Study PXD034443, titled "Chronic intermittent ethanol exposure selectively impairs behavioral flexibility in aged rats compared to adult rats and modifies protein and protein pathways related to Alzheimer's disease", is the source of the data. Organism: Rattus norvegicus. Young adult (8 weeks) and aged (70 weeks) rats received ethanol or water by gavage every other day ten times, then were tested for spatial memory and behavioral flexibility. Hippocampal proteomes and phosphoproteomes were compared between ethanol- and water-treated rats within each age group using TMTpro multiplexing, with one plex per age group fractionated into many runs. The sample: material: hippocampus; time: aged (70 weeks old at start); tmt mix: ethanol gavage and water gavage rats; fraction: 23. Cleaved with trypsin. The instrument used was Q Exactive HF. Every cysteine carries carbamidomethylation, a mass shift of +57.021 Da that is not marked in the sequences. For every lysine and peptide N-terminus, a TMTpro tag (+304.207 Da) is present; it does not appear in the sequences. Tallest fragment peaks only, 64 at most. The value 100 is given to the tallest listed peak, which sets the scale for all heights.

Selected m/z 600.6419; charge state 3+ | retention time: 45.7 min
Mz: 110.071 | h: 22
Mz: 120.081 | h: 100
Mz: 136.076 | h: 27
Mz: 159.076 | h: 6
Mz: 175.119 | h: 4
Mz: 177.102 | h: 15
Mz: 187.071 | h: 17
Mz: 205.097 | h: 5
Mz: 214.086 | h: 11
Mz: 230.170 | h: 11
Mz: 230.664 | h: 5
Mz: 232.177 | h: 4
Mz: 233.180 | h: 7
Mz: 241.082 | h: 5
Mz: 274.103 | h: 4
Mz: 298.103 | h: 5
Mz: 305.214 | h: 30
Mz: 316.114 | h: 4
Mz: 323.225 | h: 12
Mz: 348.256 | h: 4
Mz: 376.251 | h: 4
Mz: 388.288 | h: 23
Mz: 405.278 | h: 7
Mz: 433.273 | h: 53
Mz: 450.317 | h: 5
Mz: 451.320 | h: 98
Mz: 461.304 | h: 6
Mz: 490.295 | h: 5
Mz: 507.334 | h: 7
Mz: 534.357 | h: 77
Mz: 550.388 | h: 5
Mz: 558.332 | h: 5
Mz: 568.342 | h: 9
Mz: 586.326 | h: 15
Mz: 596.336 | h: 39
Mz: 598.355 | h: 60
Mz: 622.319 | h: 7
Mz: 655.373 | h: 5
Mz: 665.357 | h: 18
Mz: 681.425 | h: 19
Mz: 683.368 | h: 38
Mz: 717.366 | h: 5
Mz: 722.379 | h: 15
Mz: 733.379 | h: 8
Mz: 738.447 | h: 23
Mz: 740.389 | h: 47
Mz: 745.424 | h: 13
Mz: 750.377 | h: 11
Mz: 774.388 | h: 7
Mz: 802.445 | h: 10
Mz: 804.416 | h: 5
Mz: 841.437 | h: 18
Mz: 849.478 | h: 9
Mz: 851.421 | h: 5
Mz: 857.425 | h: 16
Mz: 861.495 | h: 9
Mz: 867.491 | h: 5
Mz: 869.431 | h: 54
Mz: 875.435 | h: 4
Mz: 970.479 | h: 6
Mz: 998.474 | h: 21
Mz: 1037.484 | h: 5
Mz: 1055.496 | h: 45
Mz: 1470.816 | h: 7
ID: QYSGEEGFM(+15.99)K
Probability: 0.99
Error: -1.0 ppm | Cleavages seen: 9 of 9 | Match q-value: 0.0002 | Species: Rattus norvegicus | Stretches of unproven order: none
Marked peaks:
120.081 → imm F
451.320 → y1
534.357 → y2-CH4SO
598.355 → y2
869.431 → b5
433.273 → b1
740.389 → b4
1055.496 → b7
596.336 → b2
683.368 → b3
305.214 → whole tag
136.076 → imm Y
738.447 → y4-CH4SO
998.474 → b6
681.425 → y3-CH4SO
841.437 → a5
665.357 → b3-H2O
187.071 → internal GE
722.379 → b4-H2O
177.102 → internal GF-CO
745.424 → y3
802.445 → y4
568.342 → a2
405.278 → a1
970.479 → a6
159.076 → internal GE-CO
205.097 → internal GF
655.373 → a3
1037.484 → b7-H2O
867.491 → y5-CH4SO
851.421 → b5-H2O
298.103 → internal GEE-H2O
274.103 → internal SGE
316.114 → internal GEE